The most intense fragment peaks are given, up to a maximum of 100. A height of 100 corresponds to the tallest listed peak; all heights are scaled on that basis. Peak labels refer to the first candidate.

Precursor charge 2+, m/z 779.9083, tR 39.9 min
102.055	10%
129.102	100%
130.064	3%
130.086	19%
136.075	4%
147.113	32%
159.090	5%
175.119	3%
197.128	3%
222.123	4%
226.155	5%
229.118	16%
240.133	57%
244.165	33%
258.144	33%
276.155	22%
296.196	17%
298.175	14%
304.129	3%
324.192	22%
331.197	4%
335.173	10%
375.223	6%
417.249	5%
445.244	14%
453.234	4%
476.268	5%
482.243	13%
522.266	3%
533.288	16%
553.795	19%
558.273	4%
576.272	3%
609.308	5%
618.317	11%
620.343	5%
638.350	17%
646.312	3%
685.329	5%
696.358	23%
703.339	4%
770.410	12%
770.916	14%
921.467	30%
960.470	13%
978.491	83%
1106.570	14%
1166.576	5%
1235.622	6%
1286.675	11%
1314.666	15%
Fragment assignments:
129.102,y1-H2O
978.491,y9
258.144,y2-H2O
147.113,y1
921.467,y8
696.358,y6
276.155,y2
324.192,b3
553.795,y10++
130.086,y1-NH3
638.350,b6
296.196,a3
229.118,VE internal
533.288,y5
960.470,y9-H2O
618.317,y11++
102.055,Imm-E
375.223,y3
1235.622,y11
1166.576,b11-H2O
620.343,b6-H2O
609.308,y11-H2O++
476.268,y4
453.234,b4
136.075,Imm-Y
197.128,a2
Best candidate: (-17.03)-QLVEKGPQYGTVEK
Certainty: 99%
Elemental formula: C70H111N17O23
Theoretical neutral mass: 1557.8039 Da
Share of listed intensity explained: 67%
Backbone bonds with an ion: 10 of 13
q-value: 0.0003
Protein match: Protein kinase C and casein kinase substrate in neurons protein 2 (PACSIN2, Q9UNF0)
Precursor neutral mass: 1557.802 Da

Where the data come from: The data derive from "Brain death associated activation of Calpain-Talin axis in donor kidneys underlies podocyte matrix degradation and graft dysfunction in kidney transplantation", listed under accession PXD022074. Sample from Homo sapiens. The sample: run type: fraction series; material: kidney cortex biopsy, pooled; fraction: gel slice 12. The proteins underwent trypsin digestion. Instrument: Q Exactive HF.